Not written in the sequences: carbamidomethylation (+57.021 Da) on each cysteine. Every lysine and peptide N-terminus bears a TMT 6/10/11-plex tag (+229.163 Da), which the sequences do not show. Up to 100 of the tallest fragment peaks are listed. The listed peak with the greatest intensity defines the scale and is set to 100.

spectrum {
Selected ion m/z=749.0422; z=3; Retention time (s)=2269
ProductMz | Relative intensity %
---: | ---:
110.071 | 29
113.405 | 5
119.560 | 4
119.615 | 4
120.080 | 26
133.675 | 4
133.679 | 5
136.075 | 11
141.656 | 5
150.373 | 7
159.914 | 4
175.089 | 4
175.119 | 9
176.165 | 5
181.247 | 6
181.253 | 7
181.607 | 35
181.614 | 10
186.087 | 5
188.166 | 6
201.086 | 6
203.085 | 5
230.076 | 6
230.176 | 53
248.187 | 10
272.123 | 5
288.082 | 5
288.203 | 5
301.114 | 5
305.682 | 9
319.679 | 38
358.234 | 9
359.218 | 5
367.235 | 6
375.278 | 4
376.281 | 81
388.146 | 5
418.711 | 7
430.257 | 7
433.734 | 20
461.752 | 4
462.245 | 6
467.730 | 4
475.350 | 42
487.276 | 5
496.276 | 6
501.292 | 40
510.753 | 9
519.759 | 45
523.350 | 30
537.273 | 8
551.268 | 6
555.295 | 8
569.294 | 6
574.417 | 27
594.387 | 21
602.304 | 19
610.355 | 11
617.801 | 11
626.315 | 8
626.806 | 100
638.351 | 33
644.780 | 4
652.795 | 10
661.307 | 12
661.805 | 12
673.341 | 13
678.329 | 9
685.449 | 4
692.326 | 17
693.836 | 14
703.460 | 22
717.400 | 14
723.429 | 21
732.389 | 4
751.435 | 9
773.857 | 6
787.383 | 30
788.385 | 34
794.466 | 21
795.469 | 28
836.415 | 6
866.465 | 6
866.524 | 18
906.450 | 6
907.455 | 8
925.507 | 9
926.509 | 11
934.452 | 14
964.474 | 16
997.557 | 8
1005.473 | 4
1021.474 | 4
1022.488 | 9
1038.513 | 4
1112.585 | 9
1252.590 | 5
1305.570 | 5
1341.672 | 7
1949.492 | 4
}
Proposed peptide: QEDANFSNNAMAEAFK
Confidence in the match: confident
Monoisotopic mass: 2244.0887 Da
Precursor mass error: +7.2 ppm
Bond coverage: 13 of 15
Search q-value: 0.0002
Measured neutral mass: 2244.105 Da
Residues whose order the peaks leave open: N8-A10
Matched peaks: {"y1": 376.281, "y2": 523.350, "b5": 787.383, "imm F": 120.080, "y4": 723.429, "y5": 794.466, "y3": 594.387, "b3": 602.304, "b6": 934.452, "b4": 673.341, "b1": 358.234, "y6": 925.507, "int(DAN)": 301.114, "b2": 487.276, "b7": 1021.474}

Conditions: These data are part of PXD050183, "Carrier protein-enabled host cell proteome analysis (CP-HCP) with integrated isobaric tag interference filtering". The sample comes from Escherichia coli. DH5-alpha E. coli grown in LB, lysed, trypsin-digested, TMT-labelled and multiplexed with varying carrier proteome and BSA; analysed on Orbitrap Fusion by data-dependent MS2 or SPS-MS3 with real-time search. Recorded for this sample: strain: DH5-alpha; material: cell lysate digest; medium: LB broth. Digestion of the proteins employed trypsin. These are HCD spectra acquired on Orbitrap Fusion.